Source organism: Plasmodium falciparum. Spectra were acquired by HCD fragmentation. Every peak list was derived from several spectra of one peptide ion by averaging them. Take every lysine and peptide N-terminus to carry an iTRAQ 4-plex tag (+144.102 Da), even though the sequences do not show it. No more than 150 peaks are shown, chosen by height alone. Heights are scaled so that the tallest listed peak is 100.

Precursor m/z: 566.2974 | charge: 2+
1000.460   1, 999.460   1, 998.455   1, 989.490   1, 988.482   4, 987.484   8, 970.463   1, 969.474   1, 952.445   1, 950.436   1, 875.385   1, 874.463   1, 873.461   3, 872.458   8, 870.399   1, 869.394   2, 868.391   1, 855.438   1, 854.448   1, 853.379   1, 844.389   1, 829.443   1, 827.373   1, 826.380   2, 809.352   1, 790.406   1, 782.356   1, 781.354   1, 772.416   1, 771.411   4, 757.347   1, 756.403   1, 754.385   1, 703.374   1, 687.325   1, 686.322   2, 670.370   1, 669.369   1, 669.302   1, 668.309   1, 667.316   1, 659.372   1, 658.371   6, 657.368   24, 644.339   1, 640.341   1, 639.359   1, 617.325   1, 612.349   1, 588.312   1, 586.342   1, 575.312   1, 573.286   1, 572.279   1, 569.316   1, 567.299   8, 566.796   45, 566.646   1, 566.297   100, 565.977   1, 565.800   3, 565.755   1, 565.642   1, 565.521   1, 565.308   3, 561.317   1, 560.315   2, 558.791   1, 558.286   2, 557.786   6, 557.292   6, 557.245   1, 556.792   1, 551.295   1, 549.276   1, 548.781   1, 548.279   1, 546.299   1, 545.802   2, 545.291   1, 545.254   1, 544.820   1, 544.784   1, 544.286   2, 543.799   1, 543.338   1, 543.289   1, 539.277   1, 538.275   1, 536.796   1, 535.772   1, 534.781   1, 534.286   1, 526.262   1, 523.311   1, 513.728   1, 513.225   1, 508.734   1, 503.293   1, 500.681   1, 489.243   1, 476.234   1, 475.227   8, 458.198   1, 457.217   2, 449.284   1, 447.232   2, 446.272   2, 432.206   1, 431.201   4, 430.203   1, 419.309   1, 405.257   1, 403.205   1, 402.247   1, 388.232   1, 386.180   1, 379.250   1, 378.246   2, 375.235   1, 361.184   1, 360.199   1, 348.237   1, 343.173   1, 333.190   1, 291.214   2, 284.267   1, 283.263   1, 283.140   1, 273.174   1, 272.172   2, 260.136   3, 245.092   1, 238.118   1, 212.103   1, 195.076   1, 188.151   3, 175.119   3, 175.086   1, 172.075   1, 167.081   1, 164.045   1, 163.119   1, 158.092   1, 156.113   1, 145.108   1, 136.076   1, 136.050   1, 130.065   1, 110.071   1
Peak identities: 175.12 y1, 375.24 y3, 446.27 y4, 560.32 y5, 657.37 y6, 771.41 y7, 872.46 y8, 260.14 b1, 361.18 b2, 475.23 b3, 572.28 b4, 686.32 b5, 844.39 b7, 158.09 y1-NH3, 543.29 y5-NH3, 639.36 y6-H2O, 640.34 y6-NH3, 754.39 y7-NH3, 854.45 y8-H2O, 855.44 y8-NH3, 343.17 b2-H2O, 457.22 b3-H2O, 458.20 b3-NH3, 668.31 b5-H2O, 669.30 b5-NH3, 826.38 b7-H2O, 333.19 a2, 447.23 a3, 544.29 a4, 557.29 prec-H2O 2+, 557.79 prec-NH3 2+, 566.30 prec 2+, 212.10 internal NP, 283.14 internal PNA, 145.11 tag ion, 476.23 b3 isotope, 558.29 prec-NH3 2+ isotope, 558.79 prec-NH3 2+ 2nd isotope, 561.32 y5 isotope, 566.80 prec 2+ isotope, 567.30 prec 2+ 2nd isotope, 573.29 b4 isotope, 658.37 y6 isotope, 659.37 y6 2nd isotope, 687.33 b5 isotope, 772.42 y7 isotope, 827.37 b7-H2O isotope, 873.46 y8 isotope, 874.46 y8 2nd isotope
Best candidate: DTNPNASIR (high, 99%)
Formula: C43[13C]3H78N15[15N]O17
Calculated mass: 1130.5802 Da
Explained intensity: 76%
Bonds covered: 8 of 8